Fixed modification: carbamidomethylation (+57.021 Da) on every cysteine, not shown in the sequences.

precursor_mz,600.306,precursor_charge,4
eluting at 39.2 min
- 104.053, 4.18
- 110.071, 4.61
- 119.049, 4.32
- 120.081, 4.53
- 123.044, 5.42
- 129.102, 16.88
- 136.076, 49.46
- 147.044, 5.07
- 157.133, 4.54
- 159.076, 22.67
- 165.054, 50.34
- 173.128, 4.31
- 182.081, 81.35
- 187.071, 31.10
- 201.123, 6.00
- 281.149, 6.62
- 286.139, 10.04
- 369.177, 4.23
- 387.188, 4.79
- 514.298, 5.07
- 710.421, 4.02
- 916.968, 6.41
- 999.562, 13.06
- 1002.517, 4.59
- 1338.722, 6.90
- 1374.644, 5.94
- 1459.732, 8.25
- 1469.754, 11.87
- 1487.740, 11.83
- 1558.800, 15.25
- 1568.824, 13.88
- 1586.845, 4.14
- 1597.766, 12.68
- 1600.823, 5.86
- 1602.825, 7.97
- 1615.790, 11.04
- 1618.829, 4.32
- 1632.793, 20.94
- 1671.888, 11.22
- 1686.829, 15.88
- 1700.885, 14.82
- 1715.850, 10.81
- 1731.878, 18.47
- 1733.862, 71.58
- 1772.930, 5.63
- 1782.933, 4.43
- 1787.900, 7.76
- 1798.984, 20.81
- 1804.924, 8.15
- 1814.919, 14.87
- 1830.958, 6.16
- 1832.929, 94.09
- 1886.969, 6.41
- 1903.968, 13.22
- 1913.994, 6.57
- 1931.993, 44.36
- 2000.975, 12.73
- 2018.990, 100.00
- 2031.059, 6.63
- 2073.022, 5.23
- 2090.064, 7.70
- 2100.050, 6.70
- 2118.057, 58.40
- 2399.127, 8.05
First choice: DAVTYTEHAKRKTVTAMDVVY
Assignment confidence: 0.90
PTMs: none
Elemental formula: C105H168N28O34S
Measured neutral mass: 2397.195 Da
Residues whose order the peaks leave open: D1-A2, Y5-A16
Peaks accounted for: imm M = 104.053; imm H = 110.071; imm Y = 136.076; a_2 = 159.076; int. VT-CO = 173.128; y_1 = 182.081; b_2 = 187.071; int. VT = 201.123; y_2 = 281.149; b_3 = 286.139; b_4-H2O = 369.177; b_4 = 387.188; b_16 = 1772.930; y_16-H2O = 1830.958; b_17 = 1903.968; b_18-H2O = 2000.975; b_18 = 2018.990; a_19 = 2090.064; b_19-H2O = 2100.050; b_19 = 2118.057

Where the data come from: Organism: Mus musculus. Was there a digestion step? No, the peptides were measured without protease treatment. Data were collected on Q Exactive.